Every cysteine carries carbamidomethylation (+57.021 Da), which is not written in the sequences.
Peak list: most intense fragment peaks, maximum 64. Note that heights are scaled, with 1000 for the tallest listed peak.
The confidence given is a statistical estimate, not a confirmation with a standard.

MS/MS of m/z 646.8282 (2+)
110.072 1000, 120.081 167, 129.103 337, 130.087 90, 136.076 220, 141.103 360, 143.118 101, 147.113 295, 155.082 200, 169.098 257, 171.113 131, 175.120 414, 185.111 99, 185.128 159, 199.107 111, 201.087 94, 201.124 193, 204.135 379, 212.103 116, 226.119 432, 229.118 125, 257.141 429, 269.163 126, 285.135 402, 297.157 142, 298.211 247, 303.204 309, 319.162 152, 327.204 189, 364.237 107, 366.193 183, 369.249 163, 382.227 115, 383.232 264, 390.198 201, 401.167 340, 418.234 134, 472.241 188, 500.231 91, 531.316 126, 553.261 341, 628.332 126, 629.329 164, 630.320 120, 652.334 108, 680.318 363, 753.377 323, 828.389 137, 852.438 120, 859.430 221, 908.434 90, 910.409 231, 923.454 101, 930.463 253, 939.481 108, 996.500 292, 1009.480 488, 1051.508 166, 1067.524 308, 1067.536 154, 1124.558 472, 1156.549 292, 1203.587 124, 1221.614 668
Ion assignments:
  129.103 y1-H2O
  130.087 y1-NH3
  136.076 imm(Y)
  141.103 a2
  147.113 y1
  169.098 b2
  204.135 y2
  226.119 b3
  269.163 a4
  297.157 b4
  319.162 y3
  390.198 y4
  553.261 y5
  652.334 y6
  753.377 y7
  852.438 y8
  939.481 y9
  996.500 y10
  1067.536 y11
  1124.558 y12
  1221.614 y13
Best hit: APGAGSVTVYADGK
Estimated probability: 0.99
Alternative assignments: n/a
Mods: none | Formula: C56H89N15O20 | Monoisotopic mass: 1291.6408 Da | Error: +0.8 ppm | Share of listed intensity explained: 37% | Bonds covered: 13 of 13 | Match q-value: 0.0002 | From protein: Tyrosine-protein phosphatase (iphP, A0ABY3YTY6) | Residues: 80-93 | Precursor neutral mass: 1291.642 Da | Order not fixed by the main ion series: none

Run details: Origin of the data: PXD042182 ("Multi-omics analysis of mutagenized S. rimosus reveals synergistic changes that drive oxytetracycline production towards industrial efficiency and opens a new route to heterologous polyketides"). The specimen is from Streptomyces rimosus subsp. rimosus. Conditions of this sample: material: cells. For digestion, trypsin was used. The experiment used Q Exactive HF as its mass spectrometer. Processing: isotope clusters collapsed and converted to charge 1; other peaks left as measured.